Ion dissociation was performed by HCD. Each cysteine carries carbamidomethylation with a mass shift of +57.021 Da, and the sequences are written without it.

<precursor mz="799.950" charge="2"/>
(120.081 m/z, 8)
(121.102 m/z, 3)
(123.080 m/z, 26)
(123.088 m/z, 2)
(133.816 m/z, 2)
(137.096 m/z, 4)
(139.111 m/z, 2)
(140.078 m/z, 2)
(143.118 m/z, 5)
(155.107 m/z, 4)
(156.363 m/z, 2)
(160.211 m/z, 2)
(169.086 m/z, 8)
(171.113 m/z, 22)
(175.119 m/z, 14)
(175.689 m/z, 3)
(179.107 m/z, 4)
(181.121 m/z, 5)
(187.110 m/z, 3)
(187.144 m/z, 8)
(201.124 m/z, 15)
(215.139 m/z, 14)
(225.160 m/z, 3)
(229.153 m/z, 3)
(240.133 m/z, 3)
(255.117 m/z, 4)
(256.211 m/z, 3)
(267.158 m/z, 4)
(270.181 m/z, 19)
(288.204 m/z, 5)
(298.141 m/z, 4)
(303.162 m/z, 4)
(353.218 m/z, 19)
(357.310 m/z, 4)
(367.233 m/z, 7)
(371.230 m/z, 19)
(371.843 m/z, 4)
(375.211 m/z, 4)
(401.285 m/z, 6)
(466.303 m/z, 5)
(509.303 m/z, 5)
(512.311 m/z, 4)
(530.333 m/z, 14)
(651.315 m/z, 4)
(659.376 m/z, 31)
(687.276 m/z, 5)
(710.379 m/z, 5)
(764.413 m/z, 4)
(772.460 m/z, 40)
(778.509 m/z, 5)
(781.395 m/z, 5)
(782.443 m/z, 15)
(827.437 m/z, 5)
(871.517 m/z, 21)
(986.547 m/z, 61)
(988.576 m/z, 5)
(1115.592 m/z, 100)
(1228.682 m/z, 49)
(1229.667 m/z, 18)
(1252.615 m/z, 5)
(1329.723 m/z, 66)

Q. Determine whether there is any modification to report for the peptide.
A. Modifications to report: none.

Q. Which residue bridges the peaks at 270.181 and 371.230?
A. Between the peaks lies a gap of 101.049, matching threonine (T), for which the residue mass is 101.048.

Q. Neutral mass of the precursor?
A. The expression (m/z − 1.00728) × 2 evaluates to 1597.885 Da.

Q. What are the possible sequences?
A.
1) GLVTLEDVIEEIIR - 99%

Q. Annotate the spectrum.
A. 143.118: a2+, 171.113: b2+, 175.119: y1+, 187.144: internal TL-CO, 201.124: internal VT, 215.139: internal TL, 270.181: b3+, 288.204: y2+, 353.218: b4-H2O+, 371.230: b4+, 401.285: y3+, 466.303: b5-H2O+, 512.311: y4-H2O+, 530.333: y4+, 659.376: y5+, 710.379: b7-H2O+, 772.460: y6+, 827.437: b8+, 871.517: y7+, 986.547: y8+, 1115.592: y9+, 1228.682: y10+, 1329.723: y11+

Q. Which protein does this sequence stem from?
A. Metal transporter CNNM3 (CNNM3, Q8NE01), residues 433 to 446.

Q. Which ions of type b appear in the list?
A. b2, b3, b4 and b8.

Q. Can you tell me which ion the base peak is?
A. Ion y9+ is the peak at m/z 1115.592: the last 9 residues (EDVIEEIIR), charge 1+.

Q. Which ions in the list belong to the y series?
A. y1, y2, y3, y4, y5, y6, y7, y8, y9, y10 and y11.